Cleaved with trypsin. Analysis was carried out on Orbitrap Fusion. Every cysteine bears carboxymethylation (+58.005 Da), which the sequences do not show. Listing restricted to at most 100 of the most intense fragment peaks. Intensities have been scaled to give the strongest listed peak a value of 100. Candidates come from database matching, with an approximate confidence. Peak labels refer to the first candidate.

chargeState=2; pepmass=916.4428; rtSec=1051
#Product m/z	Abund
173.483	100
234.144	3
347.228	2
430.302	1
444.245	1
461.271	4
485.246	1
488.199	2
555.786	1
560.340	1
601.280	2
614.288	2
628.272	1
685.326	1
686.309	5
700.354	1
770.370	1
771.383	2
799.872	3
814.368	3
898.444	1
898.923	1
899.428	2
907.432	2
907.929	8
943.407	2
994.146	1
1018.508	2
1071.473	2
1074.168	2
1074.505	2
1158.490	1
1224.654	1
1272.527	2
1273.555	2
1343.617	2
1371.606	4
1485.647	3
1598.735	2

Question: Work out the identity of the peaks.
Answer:
234.144,y2
347.228,y3
461.271,y4
560.340,y5
1018.508,y9
485.246,b4
614.288,b5
685.326,b6
814.368,b7
943.407,b8
1071.473,b9
1158.490,b10
1272.527,b11
1371.606,b12
686.309,b12^2
1485.647,b13
1598.735,b14
799.872,b14^2
444.245,y4-NH3
601.280,y11-NH3^2
1343.617,a12
907.432,p-H2O^2
907.929,p-NH3^2

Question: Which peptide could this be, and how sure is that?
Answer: RQAEEAEEQSNVNLSK (confidence 99%)

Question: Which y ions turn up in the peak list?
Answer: y2, y3, y4, y5 and y9.